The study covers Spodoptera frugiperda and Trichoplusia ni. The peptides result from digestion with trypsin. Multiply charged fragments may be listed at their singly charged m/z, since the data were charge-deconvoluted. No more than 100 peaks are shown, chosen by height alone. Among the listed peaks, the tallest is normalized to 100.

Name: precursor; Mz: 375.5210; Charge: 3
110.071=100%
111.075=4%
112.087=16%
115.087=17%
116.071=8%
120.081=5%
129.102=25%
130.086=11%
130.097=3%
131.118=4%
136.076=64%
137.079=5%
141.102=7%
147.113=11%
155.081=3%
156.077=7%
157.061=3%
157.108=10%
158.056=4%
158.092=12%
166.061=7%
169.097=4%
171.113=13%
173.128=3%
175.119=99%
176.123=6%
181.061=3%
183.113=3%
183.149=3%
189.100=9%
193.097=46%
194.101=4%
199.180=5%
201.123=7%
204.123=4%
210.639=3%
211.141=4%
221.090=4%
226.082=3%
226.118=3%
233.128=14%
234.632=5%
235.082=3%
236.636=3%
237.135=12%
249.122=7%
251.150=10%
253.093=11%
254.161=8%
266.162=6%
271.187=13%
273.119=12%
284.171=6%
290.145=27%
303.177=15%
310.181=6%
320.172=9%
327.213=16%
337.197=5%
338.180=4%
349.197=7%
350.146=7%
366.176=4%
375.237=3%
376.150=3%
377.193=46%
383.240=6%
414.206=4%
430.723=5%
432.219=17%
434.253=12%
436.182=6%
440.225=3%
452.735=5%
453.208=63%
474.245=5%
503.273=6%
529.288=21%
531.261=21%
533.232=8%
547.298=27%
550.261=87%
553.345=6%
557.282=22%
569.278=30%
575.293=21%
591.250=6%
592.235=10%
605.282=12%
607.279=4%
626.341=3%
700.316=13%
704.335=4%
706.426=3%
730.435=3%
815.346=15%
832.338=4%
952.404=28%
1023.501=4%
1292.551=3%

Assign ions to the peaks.
175.119 -> y1; 290.145 -> y2; 453.208 -> y3; 550.261 -> y4; 452.735 -> y7^2; 221.090 -> b2; 377.193 -> b3; 189.100 -> b3^2; 474.245 -> b4; 575.293 -> b5; 157.108 -> y1-H2O; 158.092 -> y1-NH3; 273.119 -> y2-NH3; 436.182 -> y3-NH3; 533.232 -> y4-NH3; 557.282 -> b5-H2O; 193.097 -> a2; 349.197 -> a3; 547.298 -> a5; 254.161 -> internal-RP; 320.172 -> internal-YR; 376.150 -> internal-PYD; 112.087 -> R-NH3 immonium; 136.076 -> Y immonium; 137.079 -> Y immonium+i; 176.123 -> y1+i; 194.101 -> a2+i

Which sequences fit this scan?
GYRPTPYDR
Posterior probability: 99%
Lower-ranked matches: none

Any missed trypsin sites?
Missed cleavages: none.